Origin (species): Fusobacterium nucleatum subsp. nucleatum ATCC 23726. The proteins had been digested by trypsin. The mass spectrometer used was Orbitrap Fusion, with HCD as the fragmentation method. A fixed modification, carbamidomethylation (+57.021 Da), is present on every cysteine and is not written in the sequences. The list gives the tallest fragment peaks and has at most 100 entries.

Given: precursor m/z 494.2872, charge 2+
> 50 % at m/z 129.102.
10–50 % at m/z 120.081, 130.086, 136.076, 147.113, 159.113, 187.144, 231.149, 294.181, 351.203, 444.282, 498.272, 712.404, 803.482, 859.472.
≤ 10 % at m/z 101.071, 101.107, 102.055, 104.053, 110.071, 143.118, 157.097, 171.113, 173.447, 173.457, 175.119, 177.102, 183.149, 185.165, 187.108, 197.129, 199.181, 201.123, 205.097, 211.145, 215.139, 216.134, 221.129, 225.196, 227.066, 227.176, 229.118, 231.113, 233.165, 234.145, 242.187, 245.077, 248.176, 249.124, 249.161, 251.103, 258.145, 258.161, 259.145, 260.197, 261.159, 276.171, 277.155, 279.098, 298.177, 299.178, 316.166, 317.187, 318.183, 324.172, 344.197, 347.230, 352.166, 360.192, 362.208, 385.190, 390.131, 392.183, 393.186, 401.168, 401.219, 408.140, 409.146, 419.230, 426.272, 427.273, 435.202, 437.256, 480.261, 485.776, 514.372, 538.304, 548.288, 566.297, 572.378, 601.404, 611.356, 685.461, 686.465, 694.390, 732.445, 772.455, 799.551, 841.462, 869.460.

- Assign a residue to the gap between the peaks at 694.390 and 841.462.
  Subtraction gives 147.072, which matches the residue mass of phenylalanine (F) (147.068).

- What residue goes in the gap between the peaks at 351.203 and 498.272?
  The gap equals 147.069 and corresponds to phenylalanine (F), which has a residue mass of 147.068.

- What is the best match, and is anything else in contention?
  KFTIFGFK (99%)

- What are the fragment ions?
  m/z 101.107: a_1
m/z 120.081: Imm-F
m/z 129.102: y_1-H2O
m/z 130.086: y_1-NH3
m/z 147.113: y_1
m/z 248.176: a_2
m/z 258.161: b_2-H2O
m/z 259.145: b_2-NH3
m/z 276.171: b_2
m/z 277.155: y_2-NH3
m/z 294.181: y_2
m/z 318.183: int(IFG)
m/z 344.197: int(FTI-H2O)
m/z 351.203: y_3
m/z 352.166: int(FGF)
m/z 360.192: b_3-NH3
m/z 362.208: int(FTI)
m/z 419.230: int(TIFG)
m/z 480.261: y_4-H2O
m/z 485.776: prec-NH3^2
m/z 498.272: y_4
m/z 611.356: y_5
m/z 694.390: b_6
m/z 712.404: y_6
m/z 841.462: b_7
m/z 859.472: y_7